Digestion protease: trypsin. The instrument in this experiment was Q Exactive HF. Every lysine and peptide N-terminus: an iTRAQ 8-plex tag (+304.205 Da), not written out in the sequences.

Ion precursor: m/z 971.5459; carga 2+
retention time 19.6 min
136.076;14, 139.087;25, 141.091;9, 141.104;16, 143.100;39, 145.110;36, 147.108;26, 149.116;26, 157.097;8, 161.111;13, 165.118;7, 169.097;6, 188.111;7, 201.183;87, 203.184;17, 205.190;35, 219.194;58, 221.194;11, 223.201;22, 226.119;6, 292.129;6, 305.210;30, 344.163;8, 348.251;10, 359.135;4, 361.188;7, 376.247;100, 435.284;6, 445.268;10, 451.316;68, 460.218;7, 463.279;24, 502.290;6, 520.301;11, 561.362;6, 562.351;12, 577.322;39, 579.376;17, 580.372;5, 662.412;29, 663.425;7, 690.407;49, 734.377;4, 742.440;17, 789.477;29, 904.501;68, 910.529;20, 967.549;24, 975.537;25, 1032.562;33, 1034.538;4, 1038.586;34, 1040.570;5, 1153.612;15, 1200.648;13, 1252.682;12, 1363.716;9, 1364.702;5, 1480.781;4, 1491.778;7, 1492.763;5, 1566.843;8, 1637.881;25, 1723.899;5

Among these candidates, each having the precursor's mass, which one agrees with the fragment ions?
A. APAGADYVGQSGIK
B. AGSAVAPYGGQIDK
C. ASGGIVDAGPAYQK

Answer: C (ASGGIVDAGPAYQK). b and y ions matched: 4 for A, 7 for B and 21 for C.

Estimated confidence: confident, 99%
Interpreted peaks: 451.316 is y1 | 579.376 is y2 | 742.440 is y3 | 910.529 is y5 | 967.549 is y6 | 1038.586 is y7 | 1153.612 is y8 | 1252.682 is y9 | 1566.843 is y13 | 376.247 is b1 | 463.279 is b2 | 520.301 is b3 | 577.322 is b4 | 690.407 is b5 | 789.477 is b6 | 904.501 is b7 | 975.537 is b8 | 1032.562 is b9 | 1200.648 is b11 | 1363.716 is b12 | 1491.778 is b13 | 561.362 is y2-H2O | 562.351 is y2-NH3 | 445.268 is b2-H2O | 502.290 is b3-H2O | 348.251 is a1 | 435.284 is a2 | 662.412 is a5 | 141.104 is internal-PA-CO | 169.097 is internal-PA | 226.119 is internal-AGP | 292.129 is internal-YQ | 460.218 is internal-PAYQ | 136.076 is immonium Y | 305.210 is intact tag